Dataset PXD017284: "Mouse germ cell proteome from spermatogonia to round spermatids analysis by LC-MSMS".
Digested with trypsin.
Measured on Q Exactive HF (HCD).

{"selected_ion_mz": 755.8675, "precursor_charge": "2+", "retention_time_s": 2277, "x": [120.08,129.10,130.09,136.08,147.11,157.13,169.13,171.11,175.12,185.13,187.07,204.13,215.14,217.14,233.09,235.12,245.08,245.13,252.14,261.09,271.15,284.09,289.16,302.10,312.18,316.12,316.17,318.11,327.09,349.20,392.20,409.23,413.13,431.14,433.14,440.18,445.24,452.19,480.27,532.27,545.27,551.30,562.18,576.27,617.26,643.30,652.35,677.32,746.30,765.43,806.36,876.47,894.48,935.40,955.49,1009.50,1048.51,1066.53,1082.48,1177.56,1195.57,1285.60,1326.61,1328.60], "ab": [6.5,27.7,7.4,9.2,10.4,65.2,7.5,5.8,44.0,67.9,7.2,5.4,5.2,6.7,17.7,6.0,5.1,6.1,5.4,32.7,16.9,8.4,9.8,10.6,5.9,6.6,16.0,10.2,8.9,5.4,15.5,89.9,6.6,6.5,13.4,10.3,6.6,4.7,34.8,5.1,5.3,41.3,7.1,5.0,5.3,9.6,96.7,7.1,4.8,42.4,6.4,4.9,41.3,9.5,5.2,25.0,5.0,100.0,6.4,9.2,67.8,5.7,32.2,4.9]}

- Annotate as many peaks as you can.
  175.12 = y1 | 312.18 = y2 | 409.23 = y3 | 480.27 = y4 | 551.30 = y5 | 652.35 = y6 | 765.43 = y7 | 894.48 = y8 | 1009.50 = y9 | 1066.53 = y10 | 1195.57 = y11 | 1326.61 = y12 | 185.13 = b2 | 316.17 = b3 | 617.26 = b6 | 746.30 = b7 | 392.20 = y3-NH3 | 876.47 = y8-H2O | 1048.51 = y10-H2O | 1177.56 = y11-H2O | 157.13 = a2 | 187.07 = internal-EG | 215.14 = internal-IT | 217.14 = internal-LM-CO | 233.09 = internal-ME-CO | 235.12 = internal-PH | 245.08 = internal-DE | 245.13 = internal-LM | 261.09 = internal-ME | 284.09 = internal-EGD-H2O | 302.10 = internal-EGD | 318.11 = internal-MEG | 431.14 = internal-EGDE | 433.14 = internal-MEGD

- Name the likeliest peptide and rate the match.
  ALMEGDEITAAPHR
Match probability: 0.99
Likely co-fragmented peptide: LGEEFEETTADNR/2 at m/z 755.83, with 171.11 = b2 | 289.16 = y2 | 576.27 = y5 | 677.32 = y6 | 806.36 = y7 | 935.40 = b8 | 1082.48 = y9